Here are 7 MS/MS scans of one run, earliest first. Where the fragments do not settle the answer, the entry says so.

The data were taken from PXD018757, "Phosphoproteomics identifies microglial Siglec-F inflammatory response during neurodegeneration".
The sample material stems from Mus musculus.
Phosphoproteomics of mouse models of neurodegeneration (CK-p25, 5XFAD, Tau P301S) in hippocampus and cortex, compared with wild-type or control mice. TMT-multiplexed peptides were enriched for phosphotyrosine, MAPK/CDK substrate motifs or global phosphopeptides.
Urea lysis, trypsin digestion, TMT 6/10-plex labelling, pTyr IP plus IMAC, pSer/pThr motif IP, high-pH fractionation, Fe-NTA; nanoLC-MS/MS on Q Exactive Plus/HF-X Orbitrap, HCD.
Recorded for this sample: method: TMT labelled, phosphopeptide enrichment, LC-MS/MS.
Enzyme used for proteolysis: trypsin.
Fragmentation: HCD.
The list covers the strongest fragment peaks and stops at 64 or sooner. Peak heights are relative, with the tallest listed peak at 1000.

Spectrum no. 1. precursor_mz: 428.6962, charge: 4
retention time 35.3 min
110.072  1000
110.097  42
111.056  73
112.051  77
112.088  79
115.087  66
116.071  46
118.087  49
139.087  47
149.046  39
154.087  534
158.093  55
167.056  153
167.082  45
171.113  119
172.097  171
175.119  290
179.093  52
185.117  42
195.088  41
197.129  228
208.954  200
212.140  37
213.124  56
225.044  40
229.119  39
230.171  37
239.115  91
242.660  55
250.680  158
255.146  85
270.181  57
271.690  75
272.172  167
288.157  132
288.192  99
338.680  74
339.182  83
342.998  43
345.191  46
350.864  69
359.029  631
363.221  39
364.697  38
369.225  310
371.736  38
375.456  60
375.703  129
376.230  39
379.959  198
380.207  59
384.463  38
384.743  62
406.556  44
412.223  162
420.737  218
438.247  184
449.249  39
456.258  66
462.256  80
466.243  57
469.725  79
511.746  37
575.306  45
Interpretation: [TMT6plex]-RRS[Phospho]GGDTHS[Phospho]PPR [98%]
Calculated monoisotopic mass: 1710.7555 Da
Explained intensity: 39%
Source protein: SLIT-ROBO Rho GTPase-activating protein 3 (Srgap3, Q812A2)
Residues: 866-877
Species: Mus musculus
Ion assignments:
110.072  1000 <imm(H)>
110.097  42 <unknown>
111.056  73 <unknown>
112.051  77 <unknown>
112.088  79 <imm(R-NH3)>
115.087  66 <unknown>
116.071  46 <unknown>
118.087  49 <unknown>
139.087  47 <unknown>
149.046  39 <unknown>
154.087  534 <unknown>
158.093  55 <y_1-NH3+>
167.056  153 <unknown>
167.082  45 <unknown>
171.113  119 <unknown>
172.097  171 <unknown>
175.119  290 <y_1+>
179.093  52 <unknown>
185.117  42 <y_3++>
195.088  41 <unknown>
197.129  228 <unknown>
208.954  200 <unknown>
212.140  37 <unknown>
213.124  56 <unknown>
225.044  40 <unknown>
229.119  39 <unknown>
230.171  37 <intact tag>
239.115  91 <unknown>
242.660  55 <unknown>
250.680  158 <unknown>
255.146  85 <y_2-NH3+>
270.181  57 <unknown>
271.690  75 <b_2++>
272.172  167 <y_2+>
288.157  132 <y_5-H3PO4++>
288.192  99 <unknown>
338.680  74 <y_6-H3PO4++>
339.182  83 <unknown>
342.998  43 <unknown>
345.191  46 <unknown>
350.864  69 <unknown>
359.029  631 <unknown>
363.221  39 <b_5-H3PO4++>
364.697  38 <unknown>
369.225  310 <y_3+>
371.736  38 <unknown>
375.456  60 <unknown>
375.703  129 <unknown>
376.230  39 <unknown>
379.959  198 <unknown>
380.207  59 <unknown>
384.463  38 <unknown>
384.743  62 <unknown>
406.556  44 <unknown>
412.223  162 <unknown>
420.737  218 <b_6-H3PO4++>
438.247  184 <y_4-H3PO4+>
449.249  39 <unknown>
456.258  66 <unknown>
462.256  80 <unknown>
466.243  57 <unknown>
469.725  79 <b_6++>
511.746  37 <unknown>
575.306  45 <y_5-H3PO4+>

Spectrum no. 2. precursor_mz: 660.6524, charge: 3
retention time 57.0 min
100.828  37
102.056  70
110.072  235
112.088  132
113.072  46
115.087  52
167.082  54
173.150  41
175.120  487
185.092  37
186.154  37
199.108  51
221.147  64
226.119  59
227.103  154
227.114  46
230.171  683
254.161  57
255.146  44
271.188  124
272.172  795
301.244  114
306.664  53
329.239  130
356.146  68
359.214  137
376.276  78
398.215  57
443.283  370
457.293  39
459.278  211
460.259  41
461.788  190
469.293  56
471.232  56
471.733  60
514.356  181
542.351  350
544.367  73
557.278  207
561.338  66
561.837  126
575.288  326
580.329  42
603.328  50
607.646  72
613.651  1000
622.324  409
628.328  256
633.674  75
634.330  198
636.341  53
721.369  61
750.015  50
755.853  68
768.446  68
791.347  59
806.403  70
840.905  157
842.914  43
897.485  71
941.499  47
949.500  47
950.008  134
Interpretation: [TMT6plex]-VNVPEESRNGETS[Phospho]PR [80%]; [TMT6plex]-VNVPEES[Phospho]RNGETSPR [15%]
These differ only in where the modification sits.
Source protein: Gamma-adducin (Add3, Q9QYB5)
Residues: 449-463
Species: Mus musculus
Ion assignments under the best match:
100.828  37 <unknown>
102.056  70 <imm(E)>
110.072  235 <unknown>
112.088  132 <imm(R-NH3)>
113.072  46 <unknown>
115.087  52 <unknown>
167.082  54 <unknown>
173.150  41 <unknown>
175.120  487 <y_1+>
185.092  37 <unknown>
186.154  37 <unknown>
199.108  51 <unknown>
221.147  64 <unknown>
226.119  59 <unknown>
227.103  154 <unknown>
227.114  46 <unknown>
230.171  683 <intact tag>
254.161  57 <y_2-H2O+>
255.146  44 <y_2-NH3+>
271.188  124 <unknown>
272.172  795 <y_2+>
301.244  114 <a_1+>
306.664  53 <unknown>
329.239  130 <b_1+>
356.146  68 <int. PEE>
359.214  137 <unknown>
376.276  78 <unknown>
398.215  57 <unknown>
443.283  370 <b_2+>
457.293  39 <unknown>
459.278  211 <unknown>
460.259  41 <unknown>
461.788  190 <unknown>
469.293  56 <unknown>
471.232  56 <unknown>
471.733  60 <unknown>
514.356  181 <a_3+>
542.351  350 <b_3+>
544.367  73 <unknown>
557.278  207 <unknown>
561.338  66 <unknown>
561.837  126 <unknown>
575.288  326 <unknown>
580.329  42 <unknown>
603.328  50 <unknown>
607.646  72 <unknown>
613.651  1000 <unknown>
622.324  409 <unknown>
628.328  256 <unknown>
633.674  75 <unknown>
634.330  198 <unknown>
636.341  53 <unknown>
721.369  61 <unknown>
750.015  50 <unknown>
755.853  68 <unknown>
768.446  68 <b_5+>
791.347  59 <unknown>
806.403  70 <unknown>
840.905  157 <unknown>
842.914  43 <unknown>
897.485  71 <b_6+>
941.499  47 <unknown>
949.500  47 <unknown>
950.008  134 <unknown>

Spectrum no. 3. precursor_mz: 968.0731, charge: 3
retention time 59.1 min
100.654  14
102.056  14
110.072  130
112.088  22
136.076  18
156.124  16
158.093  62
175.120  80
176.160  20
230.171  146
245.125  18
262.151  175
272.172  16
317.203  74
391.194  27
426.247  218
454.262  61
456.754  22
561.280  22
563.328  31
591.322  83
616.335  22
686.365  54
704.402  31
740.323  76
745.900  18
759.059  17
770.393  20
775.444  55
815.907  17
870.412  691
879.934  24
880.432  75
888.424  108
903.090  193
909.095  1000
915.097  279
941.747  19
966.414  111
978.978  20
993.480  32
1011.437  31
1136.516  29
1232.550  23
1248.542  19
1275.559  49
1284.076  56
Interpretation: [TMT6plex]-SHHLAHY[Phospho]RAS[Phospho]EEEPEYGEESR [70%]; [TMT6plex]-SHHLAHYRAS[Phospho]EEEPEY[Phospho]GEESR [25%]
These differ only in where the modification sits.
Source protein: Secretogranin-1 (Chgb, P16014)
Residues: 333-353
Species: Mus musculus
Ion assignments under the best match:
100.654  14 <unknown>
102.056  14 <imm(E)>
110.072  130 <imm(H)>
112.088  22 <imm(R-NH3)>
136.076  18 <imm(Y)>
156.124  16 <unknown>
158.093  62 <y_1-NH3+>
175.120  80 <y_1+>
176.160  20 <unknown>
230.171  146 <intact tag>
245.125  18 <y_2-NH3+>
262.151  175 <y_2+>
272.172  16 <unknown>
317.203  74 <b_1+>
391.194  27 <y_3+>
426.247  218 <unknown>
454.262  61 <b_2+>
456.754  22 <b_6++>
561.280  22 <unknown>
563.328  31 <a_3+>
591.322  83 <b_3+>
616.335  22 <unknown>
686.365  54 <unknown>
704.402  31 <b_4+>
740.323  76 <y_6+>
745.900  18 <unknown>
759.059  17 <unknown>
770.393  20 <unknown>
775.444  55 <b_5+>
815.907  17 <unknown>
870.412  691 <unknown>
879.934  24 <unknown>
880.432  75 <unknown>
888.424  108 <unknown>
903.090  193 <unknown>
909.095  1000 <unknown>
915.097  279 <unknown>
941.747  19 <unknown>
966.414  111 <y_8+>
978.978  20 <unknown>
993.480  32 <unknown>
1011.437  31 <unknown>
1136.516  29 <unknown>
1232.550  23 <unknown>
1248.542  19 <unknown>
1275.559  49 <unknown>
1284.076  56 <unknown>

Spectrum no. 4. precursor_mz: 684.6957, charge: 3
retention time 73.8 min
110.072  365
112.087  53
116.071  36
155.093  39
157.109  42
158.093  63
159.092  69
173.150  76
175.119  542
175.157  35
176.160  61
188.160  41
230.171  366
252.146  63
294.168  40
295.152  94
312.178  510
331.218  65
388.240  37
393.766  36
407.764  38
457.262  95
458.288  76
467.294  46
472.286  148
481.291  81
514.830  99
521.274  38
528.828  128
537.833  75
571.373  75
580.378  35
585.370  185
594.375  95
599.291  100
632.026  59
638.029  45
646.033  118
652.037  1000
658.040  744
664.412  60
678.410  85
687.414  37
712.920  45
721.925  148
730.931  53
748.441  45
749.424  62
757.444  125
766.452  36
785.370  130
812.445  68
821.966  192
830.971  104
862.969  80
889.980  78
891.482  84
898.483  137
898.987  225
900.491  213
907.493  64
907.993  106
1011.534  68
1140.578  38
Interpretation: [TMT6plex]-TGS[Phospho]K[TMT6plex]ELLWSAEHR [99%]
Calculated monoisotopic mass: 2051.0607 Da
Explained intensity: 60%
Source protein: PEX5-related protein (Pex5l, Q8C437)
Residues: 144-156
Species: Mus musculus
Ion assignments:
110.072  365 <imm(H)>
112.087  53 <imm(R-NH3)>
116.071  36 <unknown>
155.093  39 <unknown>
157.109  42 <y_1-H2O+>
158.093  63 <y_1-NH3+>
159.092  69 <imm(W)>
173.150  76 <unknown>
175.119  542 <y_1+>
175.157  35 <unknown>
176.160  61 <unknown>
188.160  41 <unknown>
230.171  366 <intact tag>
252.146  63 <unknown>
294.168  40 <y_2-H2O+>
295.152  94 <y_2-NH3+>
312.178  510 <y_2+>
331.218  65 <b_1+>
388.240  37 <b_2+>
393.766  36 <unknown>
407.764  38 <b_4-H3PO4++>
457.262  95 <b_3-H3PO4+>
458.288  76 <unknown>
467.294  46 <unknown>
472.286  148 <b_5-H3PO4++>
481.291  81 <unknown>
514.830  99 <unknown>
521.274  38 <b_5++>
528.828  128 <b_6-H3PO4++>
537.833  75 <unknown>
571.373  75 <unknown>
580.378  35 <unknown>
585.370  185 <b_7-H3PO4++>
594.375  95 <unknown>
599.291  100 <y_5+>
632.026  59 <unknown>
638.029  45 <unknown>
646.033  118 <unknown>
652.037  1000 <prec-H3PO4+++>
658.040  744 <unknown>
664.412  60 <unknown>
678.410  85 <b_8-H3PO4++>
687.414  37 <unknown>
712.920  45 <unknown>
721.925  148 <b_9-H3PO4++>
730.931  53 <unknown>
748.441  45 <unknown>
749.424  62 <y_10++>
757.444  125 <b_10-H3PO4++>
766.452  36 <unknown>
785.370  130 <y_6+>
812.445  68 <y_12-H3PO4++>
821.966  192 <b_11-H3PO4++>
830.971  104 <unknown>
862.969  80 <unknown>
889.980  78 <unknown>
891.482  84 <unknown>
898.483  137 <unknown>
898.987  225 <unknown>
900.491  213 <unknown>
907.493  64 <unknown>
907.993  106 <unknown>
1011.534  68 <y_8+>
1140.578  38 <y_9+>

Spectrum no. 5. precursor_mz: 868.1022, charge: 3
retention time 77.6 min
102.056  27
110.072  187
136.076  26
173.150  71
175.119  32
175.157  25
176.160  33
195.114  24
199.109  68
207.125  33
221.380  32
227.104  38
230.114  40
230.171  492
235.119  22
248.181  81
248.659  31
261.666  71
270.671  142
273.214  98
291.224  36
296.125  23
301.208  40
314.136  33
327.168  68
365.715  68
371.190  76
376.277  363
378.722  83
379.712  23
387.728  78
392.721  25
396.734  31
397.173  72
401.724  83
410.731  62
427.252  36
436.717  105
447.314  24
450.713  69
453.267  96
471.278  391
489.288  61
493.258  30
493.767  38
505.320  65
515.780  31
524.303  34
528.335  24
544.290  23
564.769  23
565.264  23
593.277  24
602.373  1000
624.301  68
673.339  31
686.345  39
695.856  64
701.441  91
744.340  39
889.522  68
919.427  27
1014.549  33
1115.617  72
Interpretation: [TMT6plex]-ATS[Phospho]PPHLDGTSNPESTVPEK[TMT6plex] [90%]; [TMT6plex]-AT[Phospho]SPPHLDGTSNPESTVPEK[TMT6plex] [10%]
These differ only in where the modification sits.
Calculated monoisotopic mass: 2601.2729 Da
Explained intensity: 64%
Source protein: Protein PML (Pml, Q60953)
Residues: 526-545
Species: Mus musculus
Ion assignments under the best match:
102.056  27 <imm(E)>
110.072  187 <imm(H)>
136.076  26 <unknown>
173.150  71 <unknown>
175.119  32 <unknown>
175.157  25 <unknown>
176.160  33 <unknown>
195.114  24 <int. PP>
199.109  68 <int. PE-CO>
207.125  33 <int. PH-CO>
221.380  32 <unknown>
227.104  38 <int. PE>
230.114  40 <unknown>
230.171  492 <intact tag>
235.119  22 <int. PH>
248.181  81 <unknown>
248.659  31 <unknown>
261.666  71 <unknown>
270.671  142 <unknown>
273.214  98 <a_1+>
291.224  36 <unknown>
296.125  23 <int. PES-H2O>
301.208  40 <b_1+>
314.136  33 <int. PES>
327.168  68 <unknown>
365.715  68 <unknown>
371.190  76 <unknown>
376.277  363 <y_1+>
378.722  83 <unknown>
379.712  23 <unknown>
387.728  78 <unknown>
392.721  25 <unknown>
396.734  31 <unknown>
397.173  72 <unknown>
401.724  83 <b_6-H3PO4++>
410.731  62 <unknown>
427.252  36 <unknown>
436.717  105 <unknown>
447.314  24 <unknown>
450.713  69 <b_6++>
453.267  96 <unknown>
471.278  391 <b_3-H3PO4+>
489.288  61 <unknown>
493.258  30 <unknown>
493.767  38 <unknown>
505.320  65 <y_2+>
515.780  31 <b_8-H3PO4++>
524.303  34 <unknown>
528.335  24 <unknown>
544.290  23 <b_9-H3PO4++>
564.769  23 <b_8++>
565.264  23 <unknown>
593.277  24 <b_9++>
602.373  1000 <y_3+>
624.301  68 <unknown>
673.339  31 <unknown>
686.345  39 <unknown>
695.856  64 <unknown>
701.441  91 <y_4+>
744.340  39 <b_12++>
889.522  68 <y_6+>
919.427  27 <unknown>
1014.549  33 <unknown>
1115.617  72 <y_8+>

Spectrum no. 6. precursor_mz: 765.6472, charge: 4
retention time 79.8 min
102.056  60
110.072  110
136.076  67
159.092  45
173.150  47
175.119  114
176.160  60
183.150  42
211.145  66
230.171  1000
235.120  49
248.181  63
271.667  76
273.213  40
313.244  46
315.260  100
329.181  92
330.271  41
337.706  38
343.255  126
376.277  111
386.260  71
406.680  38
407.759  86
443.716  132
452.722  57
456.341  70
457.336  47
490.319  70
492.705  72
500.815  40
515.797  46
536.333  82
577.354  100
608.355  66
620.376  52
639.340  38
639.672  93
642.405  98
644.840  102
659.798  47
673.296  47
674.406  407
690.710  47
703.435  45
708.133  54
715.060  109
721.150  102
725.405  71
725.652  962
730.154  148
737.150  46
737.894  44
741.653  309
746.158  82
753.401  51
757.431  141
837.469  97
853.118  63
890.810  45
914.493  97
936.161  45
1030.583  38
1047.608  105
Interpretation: [TMT6plex]-RSS[Phospho]DGGDGEGSELVK[TMT6plex]PLYPSNK[TMT6plex] [55%]; [TMT6plex]-RS[Phospho]SDGGDGEGSELVK[TMT6plex]PLYPSNK[TMT6plex] [45%]
These differ only in where the modification sits.
Source protein: Serine/threonine-protein kinase Nek4 (Nek4, Q9Z1J2)
Residues: 428-449
Species: Mus musculus
Ion assignments under the best match:
102.056  60 <imm(E)>
110.072  110 <unknown>
136.076  67 <imm(Y)>
159.092  45 <unknown>
173.150  47 <unknown>
175.119  114 <unknown>
176.160  60 <unknown>
183.150  42 <unknown>
211.145  66 <unknown>
230.171  1000 <intact tag>
235.120  49 <unknown>
248.181  63 <unknown>
271.667  76 <b_3-H3PO4++>
273.213  40 <unknown>
313.244  46 <unknown>
315.260  100 <unknown>
329.181  92 <b_4-H3PO4++>
330.271  41 <unknown>
337.706  38 <y_4++>
343.255  126 <unknown>
376.277  111 <y_1+>
386.260  71 <unknown>
406.680  38 <b_5++>
407.759  86 <unknown>
443.716  132 <b_7-H3PO4++>
452.722  57 <unknown>
456.341  70 <unknown>
457.336  47 <unknown>
490.319  70 <y_2+>
492.705  72 <b_7++>
500.815  40 <unknown>
515.797  46 <y_7-NH3++>
536.333  82 <unknown>
577.354  100 <y_3+>
608.355  66 <unknown>
620.376  52 <unknown>
639.340  38 <unknown>
639.672  93 <unknown>
642.405  98 <unknown>
644.840  102 <unknown>
659.798  47 <unknown>
673.296  47 <b_12-H3PO4++>
674.406  407 <y_4+>
690.710  47 <unknown>
703.435  45 <unknown>
708.133  54 <unknown>
715.060  109 <unknown>
721.150  102 <unknown>
725.405  71 <unknown>
725.652  962 <unknown>
730.154  148 <unknown>
737.150  46 <unknown>
737.894  44 <unknown>
741.653  309 <unknown>
746.158  82 <unknown>
753.401  51 <unknown>
757.431  141 <unknown>
837.469  97 <y_5+>
853.118  63 <unknown>
890.810  45 <unknown>
914.493  97 <unknown>
936.161  45 <unknown>
1030.583  38 <y_7-NH3+>
1047.608  105 <y_7+>

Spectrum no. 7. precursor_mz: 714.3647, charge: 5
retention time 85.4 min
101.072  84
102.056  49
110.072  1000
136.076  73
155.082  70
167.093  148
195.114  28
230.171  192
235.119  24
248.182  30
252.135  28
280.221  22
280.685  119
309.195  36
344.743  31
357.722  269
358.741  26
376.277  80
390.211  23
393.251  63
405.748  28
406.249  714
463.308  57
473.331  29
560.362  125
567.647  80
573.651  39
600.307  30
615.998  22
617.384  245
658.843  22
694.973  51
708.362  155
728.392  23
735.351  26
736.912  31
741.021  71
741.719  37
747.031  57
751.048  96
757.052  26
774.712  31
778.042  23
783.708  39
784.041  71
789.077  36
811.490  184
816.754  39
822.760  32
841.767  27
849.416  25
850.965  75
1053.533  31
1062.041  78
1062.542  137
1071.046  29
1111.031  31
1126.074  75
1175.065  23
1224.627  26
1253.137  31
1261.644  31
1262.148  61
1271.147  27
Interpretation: [TMT6plex]-K[TMT6plex]ES[Phospho]LSESRDLDGSYDQLTGHPPGPSK[TMT6plex] [85%]; [TMT6plex]-K[TMT6plex]ESLS[Phospho]ESRDLDGSYDQLTGHPPGPSK[TMT6plex] [10%]; [TMT6plex]-K[TMT6plex]ESLSES[Phospho]RDLDGSYDQLTGHPPGPSK[TMT6plex] [5%]
These differ only in where the modification sits.
Calculated monoisotopic mass: 3566.7863 Da
Explained intensity: 77%
Source protein: Kv channel-interacting protein 2 (Kcnip2, Q3YAB3)
Residues: 7-32
Species: Mus musculus
Ion assignments under the best match:
101.072  84 <imm(Q)>
102.056  49 <imm(E)>
110.072  1000 <imm(H)>
136.076  73 <imm(Y)>
155.082  70 <int. PG>
167.093  148 <unknown>
195.114  28 <int. PP>
230.171  192 <intact tag>
235.119  24 <int. HP>
248.182  30 <unknown>
252.135  28 <int. PPG>
280.221  22 <unknown>
280.685  119 <y_3++>
309.195  36 <y_4++>
344.743  31 <unknown>
357.722  269 <y_5++>
358.741  26 <b_2++>
376.277  80 <y_1+>
390.211  23 <unknown>
393.251  63 <b_3-H3PO4++>
405.748  28 <unknown>
406.249  714 <y_6++>
463.308  57 <y_2+>
473.331  29 <unknown>
560.362  125 <y_3+>
567.647  80 <unknown>
573.651  39 <unknown>
600.307  30 <b_11+++>
615.998  22 <unknown>
617.384  245 <y_4+>
658.843  22 <unknown>
694.973  51 <unknown>
708.362  155 <unknown>
728.392  23 <b_8++>
735.351  26 <unknown>
736.912  31 <b_9-H3PO4++>
741.021  71 <b_15+++>
741.719  37 <unknown>
747.031  57 <unknown>
751.048  96 <unknown>
757.052  26 <y_19+++>
774.712  31 <unknown>
778.042  23 <unknown>
783.708  39 <b_16+++>
784.041  71 <b_16+++ iso1>
789.077  36 <unknown>
811.490  184 <y_6+>
816.754  39 <unknown>
822.760  32 <unknown>
841.767  27 <unknown>
849.416  25 <unknown>
850.965  75 <b_11-H3PO4++>
1053.533  31 <unknown>
1062.041  78 <b_15-H3PO4++>
1062.542  137 <b_15-H3PO4++ iso1>
1071.046  29 <unknown>
1111.031  31 <b_15++>
1126.074  75 <b_16-H3PO4++>
1175.065  23 <b_16++>
1224.627  26 <unknown>
1253.137  31 <unknown>
1261.644  31 <b_19-H3PO4++>
1262.148  61 <b_19-H3PO4++ iso1>
1271.147  27 <unknown>